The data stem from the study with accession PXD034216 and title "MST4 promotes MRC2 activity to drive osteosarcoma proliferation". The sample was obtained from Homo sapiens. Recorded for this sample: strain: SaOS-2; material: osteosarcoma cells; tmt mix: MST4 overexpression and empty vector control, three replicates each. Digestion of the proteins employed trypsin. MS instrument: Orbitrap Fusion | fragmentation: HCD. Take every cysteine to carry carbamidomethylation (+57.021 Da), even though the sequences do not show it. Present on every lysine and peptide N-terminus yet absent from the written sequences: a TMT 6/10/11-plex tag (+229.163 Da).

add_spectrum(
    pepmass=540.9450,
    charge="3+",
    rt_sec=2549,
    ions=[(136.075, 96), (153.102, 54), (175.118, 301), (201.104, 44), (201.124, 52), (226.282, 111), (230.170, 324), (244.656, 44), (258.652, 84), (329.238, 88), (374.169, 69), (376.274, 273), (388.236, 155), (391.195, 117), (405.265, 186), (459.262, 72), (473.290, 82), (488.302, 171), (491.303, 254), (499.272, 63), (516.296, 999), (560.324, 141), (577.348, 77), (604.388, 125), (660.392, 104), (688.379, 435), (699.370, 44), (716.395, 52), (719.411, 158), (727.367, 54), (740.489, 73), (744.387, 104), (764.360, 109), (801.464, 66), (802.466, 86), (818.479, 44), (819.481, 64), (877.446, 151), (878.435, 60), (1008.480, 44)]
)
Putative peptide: TGQPMIN(-nh3)LYTDR
Confidence in the match: moderate
Observed mass: 1619.813 Da
Ions assigned:
175.118	y1
391.195	y3
764.360	y6
877.446	y7
1008.480	y8
388.236	b2
516.296	b3
744.387	b5
374.169	y3-NH3
499.272	b3-NH3
727.367	b5-NH3
488.302	a3
716.395	a5
136.075	imm(Y)
230.170	cleaved tag